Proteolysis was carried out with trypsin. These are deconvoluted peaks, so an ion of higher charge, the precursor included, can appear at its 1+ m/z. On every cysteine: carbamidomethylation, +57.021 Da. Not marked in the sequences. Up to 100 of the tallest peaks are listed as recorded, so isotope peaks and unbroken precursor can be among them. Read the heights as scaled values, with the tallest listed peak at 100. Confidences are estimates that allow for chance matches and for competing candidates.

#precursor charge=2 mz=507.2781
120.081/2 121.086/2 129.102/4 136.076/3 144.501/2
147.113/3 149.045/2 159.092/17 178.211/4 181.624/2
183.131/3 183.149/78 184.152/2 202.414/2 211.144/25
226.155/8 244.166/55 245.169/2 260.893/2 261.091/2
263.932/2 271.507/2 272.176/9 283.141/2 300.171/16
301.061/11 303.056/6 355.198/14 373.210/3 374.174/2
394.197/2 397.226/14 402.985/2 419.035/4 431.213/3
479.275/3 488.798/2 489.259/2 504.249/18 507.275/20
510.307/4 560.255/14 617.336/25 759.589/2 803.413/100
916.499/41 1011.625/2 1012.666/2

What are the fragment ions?
147.113 (y1) | 244.166 (y2) | 373.210 (y3) | 504.249 (y4) | 617.336 (y5) | 803.413 (y6) | 916.499 (y7) | 211.144 (b2) | 397.226 (b3) | 510.307 (b4) | 129.102 (y1-H2O) | 226.155 (y2-H2O) | 355.198 (y3-H2O) | 183.149 (a2) | 507.275 (precursor^2+) | 261.091 (internal ME) | 272.176 (internal LW-CO) | 300.171 (internal LW) | 374.174 (internal LME) | 431.213 (internal WLM) | 560.255 (internal WLME) | 159.092 (immonium W) | 184.152 (a2 isotope) | 245.169 (y2 isotope)

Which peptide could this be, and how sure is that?
1) PLWLMEPK (confidence 99%)

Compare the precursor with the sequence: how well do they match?
A theoretical m/z of 507.2781 puts the error at +0.1 ppm.